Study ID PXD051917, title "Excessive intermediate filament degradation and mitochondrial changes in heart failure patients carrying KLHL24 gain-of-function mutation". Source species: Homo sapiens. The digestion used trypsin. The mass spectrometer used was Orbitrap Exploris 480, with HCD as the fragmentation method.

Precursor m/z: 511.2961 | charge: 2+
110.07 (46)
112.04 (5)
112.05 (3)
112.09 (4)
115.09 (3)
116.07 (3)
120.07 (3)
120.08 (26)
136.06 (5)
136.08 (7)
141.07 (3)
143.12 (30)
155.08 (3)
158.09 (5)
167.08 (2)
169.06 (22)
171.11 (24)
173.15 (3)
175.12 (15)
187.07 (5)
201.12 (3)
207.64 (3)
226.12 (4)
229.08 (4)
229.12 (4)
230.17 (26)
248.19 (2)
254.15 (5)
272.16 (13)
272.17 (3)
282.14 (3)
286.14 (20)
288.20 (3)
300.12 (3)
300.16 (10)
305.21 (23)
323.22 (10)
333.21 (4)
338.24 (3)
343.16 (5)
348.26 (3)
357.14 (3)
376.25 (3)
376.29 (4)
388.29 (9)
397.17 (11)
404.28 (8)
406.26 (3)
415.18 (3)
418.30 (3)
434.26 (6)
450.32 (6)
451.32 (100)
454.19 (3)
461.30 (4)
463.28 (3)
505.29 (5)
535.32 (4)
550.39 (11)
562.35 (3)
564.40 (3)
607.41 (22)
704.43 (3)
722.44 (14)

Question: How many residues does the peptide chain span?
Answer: Number of residues: 7.

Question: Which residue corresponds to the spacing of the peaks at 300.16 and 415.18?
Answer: Peak-to-peak difference 115.02; matches aspartate (D), residue mass 115.03.

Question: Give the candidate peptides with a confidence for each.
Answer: (+42.01)-SGLDGVK(+304.21) [almost certain, 99%]

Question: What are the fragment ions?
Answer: 169.06 [b2-H2O]; 187.07 [b2]; 272.16 [a3]; 282.14 [b3-H2O]; 286.14 [int GLD]; 300.16 [b3]; 305.21 [cleaved tag]; 343.16 [int GLDG]; 397.17 [b4-H2O]; 415.18 [b4]; 451.32 [y1]; 454.19 [b5-H2O]; 550.39 [y2]; 607.41 [y3]; 704.43 [y4-H2O]; 722.44 [y4]

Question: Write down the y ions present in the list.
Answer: y1, y2, y3 and y4.

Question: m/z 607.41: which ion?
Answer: The ion observed at m/z 607.41 is y3. It represents the last 3 residues (GVK), charge 1+.

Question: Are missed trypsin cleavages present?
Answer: Missed cleavages: none.